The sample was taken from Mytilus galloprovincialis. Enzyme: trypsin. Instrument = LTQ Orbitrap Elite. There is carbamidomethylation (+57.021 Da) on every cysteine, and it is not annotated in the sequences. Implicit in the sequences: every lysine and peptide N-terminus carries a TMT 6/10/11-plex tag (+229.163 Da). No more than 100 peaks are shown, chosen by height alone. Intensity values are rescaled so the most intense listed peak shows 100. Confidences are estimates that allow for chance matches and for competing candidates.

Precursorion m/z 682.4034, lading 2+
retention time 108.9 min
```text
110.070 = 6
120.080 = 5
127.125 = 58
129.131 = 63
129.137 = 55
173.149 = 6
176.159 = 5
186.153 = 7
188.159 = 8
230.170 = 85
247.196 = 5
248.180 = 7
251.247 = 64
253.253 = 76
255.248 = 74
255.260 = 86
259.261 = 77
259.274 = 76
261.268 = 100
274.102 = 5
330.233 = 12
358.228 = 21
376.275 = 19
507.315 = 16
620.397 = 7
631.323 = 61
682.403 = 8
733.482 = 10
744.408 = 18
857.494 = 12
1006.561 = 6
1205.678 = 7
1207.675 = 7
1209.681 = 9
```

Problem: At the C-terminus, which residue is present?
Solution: K, lysine.

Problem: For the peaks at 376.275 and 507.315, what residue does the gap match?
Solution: The separation is 131.040, consistent with methionine (M) at residue mass 131.040.

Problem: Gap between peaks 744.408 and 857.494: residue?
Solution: The observed gap, 113.086, agrees with the residue mass of leucine or isoleucine (L/I), 113.084.

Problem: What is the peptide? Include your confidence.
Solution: QSADLLMK
Confidence: secure
Close rivals: none close

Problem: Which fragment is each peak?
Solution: tag reporter at 127.125, tag reporter at 129.131, tag reporter at 129.137, intact tag at 230.170, int SAD at 274.102, a1 at 330.233, b1 at 358.228, y1 at 376.275, y2 at 507.315, y3 at 620.397, b4 at 631.323, precursor^2 at 682.403, y4 at 733.482, b5 at 744.408, b6 at 857.494

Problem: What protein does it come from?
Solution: Peroxisomal 2,4-dienoyl-CoA reductase [(3E)-enoyl-CoA-producing] (MGAL_10B055142, A0A8B6EVT9), residues 61 to 68.

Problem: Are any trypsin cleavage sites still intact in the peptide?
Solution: Zero missed sites.

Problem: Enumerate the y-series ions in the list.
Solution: y1, y2, y3 and y4.